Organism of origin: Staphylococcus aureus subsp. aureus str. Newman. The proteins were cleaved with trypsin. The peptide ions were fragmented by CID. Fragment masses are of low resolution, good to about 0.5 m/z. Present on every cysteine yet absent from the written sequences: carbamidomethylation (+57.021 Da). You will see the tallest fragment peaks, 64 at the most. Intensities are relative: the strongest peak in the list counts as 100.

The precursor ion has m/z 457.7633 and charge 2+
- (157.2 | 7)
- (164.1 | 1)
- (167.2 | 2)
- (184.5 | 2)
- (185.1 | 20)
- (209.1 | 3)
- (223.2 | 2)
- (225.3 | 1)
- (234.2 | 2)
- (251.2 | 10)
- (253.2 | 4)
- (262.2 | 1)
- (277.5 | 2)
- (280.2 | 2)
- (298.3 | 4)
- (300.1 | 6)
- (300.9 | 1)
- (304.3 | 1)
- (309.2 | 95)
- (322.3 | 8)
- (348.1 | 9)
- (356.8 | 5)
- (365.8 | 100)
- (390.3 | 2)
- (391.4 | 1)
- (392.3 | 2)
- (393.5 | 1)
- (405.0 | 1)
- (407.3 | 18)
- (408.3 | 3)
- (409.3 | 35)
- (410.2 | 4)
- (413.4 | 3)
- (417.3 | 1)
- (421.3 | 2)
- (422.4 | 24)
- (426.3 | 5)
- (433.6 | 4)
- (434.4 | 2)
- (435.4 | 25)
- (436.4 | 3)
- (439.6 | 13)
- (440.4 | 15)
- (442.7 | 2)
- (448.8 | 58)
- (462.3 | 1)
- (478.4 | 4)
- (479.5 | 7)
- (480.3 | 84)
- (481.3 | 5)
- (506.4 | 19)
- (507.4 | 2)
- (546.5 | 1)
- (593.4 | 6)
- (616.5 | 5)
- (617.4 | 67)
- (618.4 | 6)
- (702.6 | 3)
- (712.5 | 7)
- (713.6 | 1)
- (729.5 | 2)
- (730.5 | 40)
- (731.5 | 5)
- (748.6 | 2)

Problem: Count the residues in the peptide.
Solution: It contains 8 residues.

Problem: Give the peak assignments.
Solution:
y2 322.3
y3 409.3
y4 480.3
y5 617.4
y5++ 309.2
y6 730.5
y7++ 422.4
b3 298.3
b4 435.4
b5 506.4
b6 593.4
a2 157.2
a4 407.3
a5 478.4
y1 or b2 185.1
y6++ or b7++ 365.8
parent-H2O++ 448.8
y3 13C 410.2
b4 13C 436.4
y4 13C 481.3
b5 13C 507.4
y5 13C 618.4
y6 13C 731.5

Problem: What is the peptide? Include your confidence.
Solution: ALLHASHR(+10.01), probability 0.99

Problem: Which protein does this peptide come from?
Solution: Dihydrolipoyl dehydrogenase (pdhD, P0A0E8), residues 57 to 64 (not unique: other genes encoding it, 3).

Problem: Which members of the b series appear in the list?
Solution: b3, b4, b5 and b6.